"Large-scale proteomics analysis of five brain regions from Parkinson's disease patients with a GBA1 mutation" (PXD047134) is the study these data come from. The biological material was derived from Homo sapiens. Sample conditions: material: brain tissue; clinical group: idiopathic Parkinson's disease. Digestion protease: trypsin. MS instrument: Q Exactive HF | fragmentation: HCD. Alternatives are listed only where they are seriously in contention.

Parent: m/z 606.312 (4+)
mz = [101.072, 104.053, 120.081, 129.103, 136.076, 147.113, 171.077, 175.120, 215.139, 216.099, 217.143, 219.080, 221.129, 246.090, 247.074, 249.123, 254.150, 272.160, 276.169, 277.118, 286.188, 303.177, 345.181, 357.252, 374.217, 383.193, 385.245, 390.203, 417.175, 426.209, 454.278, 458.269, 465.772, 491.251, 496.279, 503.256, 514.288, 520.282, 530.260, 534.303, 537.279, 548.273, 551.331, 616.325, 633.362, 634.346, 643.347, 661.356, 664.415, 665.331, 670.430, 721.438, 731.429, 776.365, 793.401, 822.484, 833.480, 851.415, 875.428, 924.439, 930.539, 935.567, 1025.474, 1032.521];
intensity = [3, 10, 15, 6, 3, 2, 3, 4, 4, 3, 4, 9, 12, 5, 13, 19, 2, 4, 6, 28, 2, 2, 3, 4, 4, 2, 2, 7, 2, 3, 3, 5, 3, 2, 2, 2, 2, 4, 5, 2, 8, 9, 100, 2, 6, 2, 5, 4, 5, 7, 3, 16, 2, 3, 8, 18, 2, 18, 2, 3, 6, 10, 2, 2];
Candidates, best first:
* MNLGVGAYRDDN[Deamidated]GKPYVLPSVR - 60%
* MN[Deamidated]LGVGAYRDDNGKPYVLPSVR - 25%
Source protein: Aspartate aminotransferase, mitochondrial (GOT2, P00505)
Measured neutral mass: 2421.219 Da
Fragment annotation, assuming the first: immonium M = 104.053; immonium Y = 136.076; y1 = 175.120; y4-NH3++ = 221.129; b2 = 246.090; y4 = 458.269; y8++ = 465.772; b10-H2O++ = 530.260; y6 = 670.430; y7 = 833.480; y8 = 930.539; y19++ = 1032.521